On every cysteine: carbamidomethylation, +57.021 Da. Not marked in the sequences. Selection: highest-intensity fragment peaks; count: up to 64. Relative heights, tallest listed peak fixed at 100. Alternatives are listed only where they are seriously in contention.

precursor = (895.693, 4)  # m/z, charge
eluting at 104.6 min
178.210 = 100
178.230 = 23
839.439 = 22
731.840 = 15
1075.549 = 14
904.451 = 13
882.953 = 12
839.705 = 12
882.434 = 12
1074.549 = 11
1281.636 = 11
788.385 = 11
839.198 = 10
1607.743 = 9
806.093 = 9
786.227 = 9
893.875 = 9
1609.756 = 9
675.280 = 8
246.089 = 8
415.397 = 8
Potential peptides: {"NMITGTSQADCAVLIVAAGVGEFEAGISK[+114.0429]NGQTR": 0.60}
Measured neutral mass: 3578.743 Da
Fragment ions: 246.089: b(2), 882.434: y(16)++, 904.451: y(7), 1074.549: y(9), 1075.549: y(9) iso1

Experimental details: Biological source: Homo sapiens. Protein digestion was performed with trypsin. Data were collected with HCD fragmentation on Orbitrap Fusion Lumos.